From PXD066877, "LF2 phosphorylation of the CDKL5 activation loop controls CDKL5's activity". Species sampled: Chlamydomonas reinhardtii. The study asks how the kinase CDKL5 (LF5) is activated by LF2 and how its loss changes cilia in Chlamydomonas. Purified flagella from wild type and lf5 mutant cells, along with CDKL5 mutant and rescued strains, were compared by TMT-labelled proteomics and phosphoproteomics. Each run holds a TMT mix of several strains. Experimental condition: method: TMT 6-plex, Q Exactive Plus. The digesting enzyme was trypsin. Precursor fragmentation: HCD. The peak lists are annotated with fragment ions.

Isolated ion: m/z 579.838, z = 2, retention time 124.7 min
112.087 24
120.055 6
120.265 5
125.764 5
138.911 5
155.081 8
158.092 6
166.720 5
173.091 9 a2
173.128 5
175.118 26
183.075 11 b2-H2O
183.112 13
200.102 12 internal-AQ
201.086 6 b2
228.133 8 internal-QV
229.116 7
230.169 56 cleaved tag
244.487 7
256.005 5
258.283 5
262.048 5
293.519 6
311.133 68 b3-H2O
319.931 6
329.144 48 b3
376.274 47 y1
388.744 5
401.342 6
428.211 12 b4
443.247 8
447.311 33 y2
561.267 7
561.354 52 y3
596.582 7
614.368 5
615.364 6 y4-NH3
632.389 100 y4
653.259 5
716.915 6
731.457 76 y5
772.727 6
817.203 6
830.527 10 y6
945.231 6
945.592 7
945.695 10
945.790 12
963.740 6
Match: EAQVVANAK[TMT6plex] (confident)
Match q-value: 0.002
From protein: Uncharacterized protein (CHLRE_06g272350v5, A0A2K3DNE6)
Protein positions: 684-692
Organism: Chlamydomonas reinhardtii
Measured neutral mass: 1157.661 Da
Residues whose order the peaks leave open: E1-A2